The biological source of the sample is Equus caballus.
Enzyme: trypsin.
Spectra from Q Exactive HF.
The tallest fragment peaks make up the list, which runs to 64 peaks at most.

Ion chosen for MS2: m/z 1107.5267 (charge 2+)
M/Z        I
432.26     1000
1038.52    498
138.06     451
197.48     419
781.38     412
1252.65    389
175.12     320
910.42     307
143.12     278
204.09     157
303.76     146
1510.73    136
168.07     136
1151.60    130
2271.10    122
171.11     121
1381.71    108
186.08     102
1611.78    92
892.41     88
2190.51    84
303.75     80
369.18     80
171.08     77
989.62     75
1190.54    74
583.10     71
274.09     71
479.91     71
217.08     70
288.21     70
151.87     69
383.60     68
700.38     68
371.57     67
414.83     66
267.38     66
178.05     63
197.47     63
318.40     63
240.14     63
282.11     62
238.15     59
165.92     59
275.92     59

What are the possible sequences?
GLSEDTTEETLKESFDGSIR (99%)

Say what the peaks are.
y4 432.26
y9 1038.52
y7 781.38
y11 1252.65
y1 175.12
y8 910.42
a2 143.12
y13 1510.73
y10 1151.60
b2 171.11
y12 1381.71
y14 1611.78
y8-H2O 892.41
b4-H2O 369.18
SE internal 217.08
y2 288.21
b3-H2O 240.14

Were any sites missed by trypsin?
1 skipped, after K12.

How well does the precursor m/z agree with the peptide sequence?
The calculated m/z is 1107.5241, so the error is +2.4 ppm.

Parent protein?
Nucleolin (NCL, F6X3K0), residues 600 to 619.